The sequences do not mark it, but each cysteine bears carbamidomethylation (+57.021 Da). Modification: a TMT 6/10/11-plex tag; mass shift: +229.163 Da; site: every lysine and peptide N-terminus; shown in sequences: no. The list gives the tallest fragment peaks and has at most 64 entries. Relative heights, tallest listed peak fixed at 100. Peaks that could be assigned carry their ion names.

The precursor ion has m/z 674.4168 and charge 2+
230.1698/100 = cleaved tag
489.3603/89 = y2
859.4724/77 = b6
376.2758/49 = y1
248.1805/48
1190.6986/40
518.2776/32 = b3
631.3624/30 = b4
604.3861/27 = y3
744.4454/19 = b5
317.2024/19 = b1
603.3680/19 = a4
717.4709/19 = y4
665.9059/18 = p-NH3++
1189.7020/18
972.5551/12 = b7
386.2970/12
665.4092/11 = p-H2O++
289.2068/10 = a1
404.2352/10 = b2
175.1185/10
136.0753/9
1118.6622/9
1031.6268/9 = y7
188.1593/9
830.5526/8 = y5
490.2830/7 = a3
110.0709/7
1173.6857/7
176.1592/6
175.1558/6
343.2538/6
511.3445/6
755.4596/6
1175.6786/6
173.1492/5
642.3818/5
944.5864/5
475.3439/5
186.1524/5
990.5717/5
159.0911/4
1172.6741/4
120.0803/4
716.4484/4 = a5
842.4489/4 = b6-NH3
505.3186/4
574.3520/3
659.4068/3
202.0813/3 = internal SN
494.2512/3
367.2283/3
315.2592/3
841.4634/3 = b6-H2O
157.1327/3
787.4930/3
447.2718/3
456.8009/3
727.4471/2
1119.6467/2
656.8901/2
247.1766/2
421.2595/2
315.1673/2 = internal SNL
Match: SSNLLDLK
Chance of being right: 99%
PTMs: only the fixed ones; Formula: C54[13C]8H108N12[15N]2O18; Theoretical neutral mass: 1346.8175 Da; Share of listed intensity explained: 67%; Backbone bonds with an ion: 7 of 7; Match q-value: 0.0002; Precursor neutral mass: 1346.819 Da; Order taken from the database: none

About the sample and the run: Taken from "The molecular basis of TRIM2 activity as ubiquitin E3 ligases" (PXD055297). The study covers Homo sapiens and Mus musculus. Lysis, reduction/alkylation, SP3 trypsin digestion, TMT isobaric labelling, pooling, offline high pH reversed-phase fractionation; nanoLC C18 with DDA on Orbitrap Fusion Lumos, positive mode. The sample: method: TMT isobaric labelling, high pH reversed-phase fractionation, nanoLC-MS/MS DDA; fraction: fraction 3. The sample was digested using trypsin. The data were collected using HCD fragmentation.